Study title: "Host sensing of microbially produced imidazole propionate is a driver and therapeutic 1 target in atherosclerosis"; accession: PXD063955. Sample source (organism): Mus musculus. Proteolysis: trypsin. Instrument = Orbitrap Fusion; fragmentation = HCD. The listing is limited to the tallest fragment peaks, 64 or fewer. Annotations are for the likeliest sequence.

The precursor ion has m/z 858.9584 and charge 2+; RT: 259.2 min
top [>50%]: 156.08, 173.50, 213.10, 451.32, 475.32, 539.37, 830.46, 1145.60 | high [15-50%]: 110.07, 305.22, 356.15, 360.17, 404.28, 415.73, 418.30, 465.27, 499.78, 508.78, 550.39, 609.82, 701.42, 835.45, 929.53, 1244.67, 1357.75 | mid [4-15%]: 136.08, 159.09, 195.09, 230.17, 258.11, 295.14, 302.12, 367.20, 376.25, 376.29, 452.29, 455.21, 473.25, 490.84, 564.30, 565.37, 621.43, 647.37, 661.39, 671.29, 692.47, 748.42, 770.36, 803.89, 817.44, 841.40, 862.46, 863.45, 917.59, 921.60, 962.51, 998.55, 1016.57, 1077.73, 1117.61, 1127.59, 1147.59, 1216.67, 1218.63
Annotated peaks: [(156.08, "y1"), (830.46, "b5"), (213.10, "y2"), (475.32, "b2"), (1145.60, "b8"), (404.28, "b1"), (360.17, "y3"), (1244.67, "b9"), (929.53, "b6"), (110.07, "H immonium"), (1357.75, "b10"), (356.15, "internal PEE"), (701.42, "b4"), (305.22, "cleaved tag"), (1127.59, "b8-H2O"), (1016.57, "b7"), (473.25, "y4"), (195.09, "y2-H2O"), (998.55, "b7-H2O"), (671.29, "internal PEEVSE"), (376.29, "a1"), (1117.61, "a8"), (1216.67, "a9"), (455.21, "internal PEEV")]
Best candidate: (tmtpro)-VAPEEVSEVIFGH
Est. probability: 0.99
Modified residues: a TMTpro tag on the N-terminus
Molecular formula: C72[13C]7H122N16[15N]2O24
Monoisotopic mass: 1715.9055 Da
Matched intensity: 53%
Backbone bonds with an ion: 11 of 12
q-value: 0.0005
Neutral mass: 1715.902 Da
Specificity: one end was not made by the enzyme
Order taken from the database: P3-E4